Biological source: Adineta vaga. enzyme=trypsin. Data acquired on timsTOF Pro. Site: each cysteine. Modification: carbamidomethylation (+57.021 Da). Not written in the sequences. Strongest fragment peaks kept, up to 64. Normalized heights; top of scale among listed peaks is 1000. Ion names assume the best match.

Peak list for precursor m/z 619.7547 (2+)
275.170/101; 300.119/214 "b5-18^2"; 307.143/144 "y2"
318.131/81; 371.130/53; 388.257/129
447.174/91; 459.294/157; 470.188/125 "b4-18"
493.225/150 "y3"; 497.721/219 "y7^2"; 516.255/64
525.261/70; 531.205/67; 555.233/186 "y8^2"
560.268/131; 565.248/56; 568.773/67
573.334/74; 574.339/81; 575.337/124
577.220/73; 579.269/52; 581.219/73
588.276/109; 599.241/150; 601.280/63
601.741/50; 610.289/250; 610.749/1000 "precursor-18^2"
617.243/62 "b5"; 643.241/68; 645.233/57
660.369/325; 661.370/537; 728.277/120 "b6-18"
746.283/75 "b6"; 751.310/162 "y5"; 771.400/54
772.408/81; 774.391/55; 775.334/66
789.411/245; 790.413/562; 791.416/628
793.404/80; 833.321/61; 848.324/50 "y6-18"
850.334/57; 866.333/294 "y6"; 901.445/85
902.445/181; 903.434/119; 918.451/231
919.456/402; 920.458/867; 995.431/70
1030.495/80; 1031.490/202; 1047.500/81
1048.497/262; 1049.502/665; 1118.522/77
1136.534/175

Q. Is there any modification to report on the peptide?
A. Negative.

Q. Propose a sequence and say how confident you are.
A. EDKDEEWCK
Conf.: almost certain, 99%
Likely also present: TSEEESNALQK, charge 2, m/z 618.29; its peaks: y2 275.17, b3 318.13, y3 388.26, b4 447.17, y4 459.29, y5 573.33, y6 660.37, y7 789.41, y8 918.45, y9 1047.50